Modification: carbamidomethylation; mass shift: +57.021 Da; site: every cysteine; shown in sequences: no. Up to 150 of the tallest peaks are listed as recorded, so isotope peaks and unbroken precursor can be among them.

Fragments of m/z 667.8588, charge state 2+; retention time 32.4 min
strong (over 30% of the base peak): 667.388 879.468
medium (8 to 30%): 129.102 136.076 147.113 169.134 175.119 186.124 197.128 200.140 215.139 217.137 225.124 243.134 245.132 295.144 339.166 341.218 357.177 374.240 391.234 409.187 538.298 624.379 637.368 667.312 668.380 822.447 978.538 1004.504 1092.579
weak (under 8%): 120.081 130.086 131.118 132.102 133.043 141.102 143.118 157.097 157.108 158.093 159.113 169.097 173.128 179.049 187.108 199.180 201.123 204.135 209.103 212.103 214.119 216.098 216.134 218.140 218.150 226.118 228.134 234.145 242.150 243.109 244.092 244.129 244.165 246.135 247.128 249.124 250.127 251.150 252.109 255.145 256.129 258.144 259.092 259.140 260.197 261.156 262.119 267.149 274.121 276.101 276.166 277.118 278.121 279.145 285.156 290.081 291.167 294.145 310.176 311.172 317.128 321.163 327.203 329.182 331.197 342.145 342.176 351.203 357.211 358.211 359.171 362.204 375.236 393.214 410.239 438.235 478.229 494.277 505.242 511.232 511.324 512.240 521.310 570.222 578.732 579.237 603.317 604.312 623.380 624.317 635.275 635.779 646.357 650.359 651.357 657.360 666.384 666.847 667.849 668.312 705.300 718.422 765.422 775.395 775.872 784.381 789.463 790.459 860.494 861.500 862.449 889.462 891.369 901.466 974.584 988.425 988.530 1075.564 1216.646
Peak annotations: 175.119: y1; 276.166: y2; 375.236: y3; 538.298: y4; 637.368: y5; 765.422: y6; 822.447: y7; 879.468: y8; 978.538: y9; 1092.579: y10; 243.134: b2; 357.177: b3; 157.108: y1-H2O; 158.093: y1-NH3; 259.140: y2-NH3; 862.449: y8-NH3; 225.124: b2-H2O; 339.166: b3-H2O; 438.235: b4-H2O; 215.139: a2; 329.182: a3; 129.102: int. VG-CO; 157.097: int. VG; 173.128: int. VT-CO; 186.124: int. NV-CO; 200.140: int. LN-CO; 201.123: int. VT; 214.119: int. NV; 228.134: int. LN; 243.109: int. GGQ; 285.156: int. GQV; 327.203: int. LNV; 342.176: int. VGGQ; 136.076: imm(Y)
Call: ELNVGGQVYVTR (99%)
Theoretical neutral mass: 1333.6990 Da | Explained intensity: 42% | From protein: BTB/POZ domain-containing protein KCTD12 (KCTD12, Q96CX2) | Position in protein: 37-48 | Organism: Homo sapiens | Neutral mass: 1333.703 Da | Residues the ladder does not order: E1-L2

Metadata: Taxon: Homo sapiens. The sample: clinical group: histologically normal; time: adult; material: monocytes; extract: basic reversed-phase peptide fractionation; method: basic reversed-phase fractionation, LTQ Orbitrap Elite; fraction: 05. Fragmentation by HCD.